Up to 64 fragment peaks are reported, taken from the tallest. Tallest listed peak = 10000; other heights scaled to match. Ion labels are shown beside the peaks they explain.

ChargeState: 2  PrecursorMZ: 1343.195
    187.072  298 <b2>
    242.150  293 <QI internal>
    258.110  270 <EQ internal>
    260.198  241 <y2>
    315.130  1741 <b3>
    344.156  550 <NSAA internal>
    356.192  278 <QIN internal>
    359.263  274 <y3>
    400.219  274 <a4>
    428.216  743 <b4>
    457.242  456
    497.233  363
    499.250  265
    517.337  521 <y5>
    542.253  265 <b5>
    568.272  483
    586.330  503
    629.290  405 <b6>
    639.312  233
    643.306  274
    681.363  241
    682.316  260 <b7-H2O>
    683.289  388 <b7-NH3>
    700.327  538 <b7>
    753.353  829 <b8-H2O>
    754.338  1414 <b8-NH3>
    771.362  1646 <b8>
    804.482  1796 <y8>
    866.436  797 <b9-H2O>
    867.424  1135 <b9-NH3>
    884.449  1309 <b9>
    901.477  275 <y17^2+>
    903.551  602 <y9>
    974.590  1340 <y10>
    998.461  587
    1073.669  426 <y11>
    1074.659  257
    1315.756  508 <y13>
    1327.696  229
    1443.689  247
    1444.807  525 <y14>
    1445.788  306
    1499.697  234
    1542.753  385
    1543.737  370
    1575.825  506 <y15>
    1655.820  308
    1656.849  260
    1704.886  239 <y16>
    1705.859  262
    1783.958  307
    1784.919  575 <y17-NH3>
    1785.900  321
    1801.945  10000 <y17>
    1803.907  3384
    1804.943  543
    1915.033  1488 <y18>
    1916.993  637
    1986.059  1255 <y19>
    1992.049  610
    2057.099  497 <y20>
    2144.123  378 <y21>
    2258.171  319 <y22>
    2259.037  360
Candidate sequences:
1. GEQINSAALPEMENQVAVSSLSAVIK: 99%
Chemical formula: C114H193N31O41S; Matched intensity: 74%; Bonds covered: 19 of 25; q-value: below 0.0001; Source protein: DNA mismatch repair protein Msh2 (Msh2, P43247); Protein positions: 250-275; Precursor neutral mass: 2684.375 Da; Order taken from the database: G1-E2, N14-Q15, S19-L21, S22-A23, I25-K26

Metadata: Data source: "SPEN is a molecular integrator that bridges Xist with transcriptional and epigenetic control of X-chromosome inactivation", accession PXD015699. The sample comes from Mus musculus. Recorded for this sample: material: nuclear extract; extract: GFP-trap immunoprecipitate. Proteins were subjected to digestion with trypsin. Setup: Q Exactive HF-X, HCD.